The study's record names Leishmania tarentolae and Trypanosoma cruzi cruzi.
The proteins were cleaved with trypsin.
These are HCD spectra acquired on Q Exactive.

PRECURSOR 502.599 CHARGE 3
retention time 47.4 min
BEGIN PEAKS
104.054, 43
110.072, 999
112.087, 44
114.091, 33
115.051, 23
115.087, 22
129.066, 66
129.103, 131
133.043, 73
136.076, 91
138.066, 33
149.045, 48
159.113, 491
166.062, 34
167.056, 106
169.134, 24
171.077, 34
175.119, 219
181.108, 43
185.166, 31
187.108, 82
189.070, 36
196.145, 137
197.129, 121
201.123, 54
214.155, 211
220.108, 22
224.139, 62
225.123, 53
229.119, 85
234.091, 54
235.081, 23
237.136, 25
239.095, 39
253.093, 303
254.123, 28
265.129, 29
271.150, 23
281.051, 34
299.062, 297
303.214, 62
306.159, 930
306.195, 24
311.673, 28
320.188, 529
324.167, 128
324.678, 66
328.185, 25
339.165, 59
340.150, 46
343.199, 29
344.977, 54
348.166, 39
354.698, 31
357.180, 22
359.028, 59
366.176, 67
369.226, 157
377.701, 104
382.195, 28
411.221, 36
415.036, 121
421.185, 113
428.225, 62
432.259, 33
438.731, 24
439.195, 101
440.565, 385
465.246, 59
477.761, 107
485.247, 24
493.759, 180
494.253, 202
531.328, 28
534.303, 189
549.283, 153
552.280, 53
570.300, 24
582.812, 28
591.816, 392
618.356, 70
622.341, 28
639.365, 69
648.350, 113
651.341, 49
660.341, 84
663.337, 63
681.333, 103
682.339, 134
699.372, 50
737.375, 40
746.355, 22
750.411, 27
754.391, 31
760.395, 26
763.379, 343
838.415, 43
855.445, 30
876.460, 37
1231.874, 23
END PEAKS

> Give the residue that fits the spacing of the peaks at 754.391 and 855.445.
Gap 101.054: threonine (T), residue mass 101.048.

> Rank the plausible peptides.
#1 SVHDLVTN[Deamidated]GGRPPR, 0.99

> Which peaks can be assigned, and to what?
110.072 H immonium, 112.087 R-NH3 immonium, 115.051 int. GG, 159.113 a2, 175.119 y1, 187.108 b2, 201.123 int. VT, 229.119 int. DL, 237.136 int. VH, 253.093 int. HD, 271.150 int. GGR, 306.159 b3-H2O, 311.673 y6-NH3++, 320.188 y6++, 324.167 b3, 328.185 int. DLV, 366.176 int. HDL, 369.226 y3, 377.701 y7++, 421.185 b4-H2O, 428.225 y8++, 439.195 b4, 440.565 y12+++, 465.246 int. VHDL, 477.761 y9++, 534.303 y10++, 552.280 b5, 582.812 y11-H2O++, 591.816 y11++, 622.341 y6-NH3, 639.365 y6, 651.341 b6, 660.341 y12++, 737.375 y7-NH3, 754.391 y7, 838.415 y8-NH3, 855.445 y8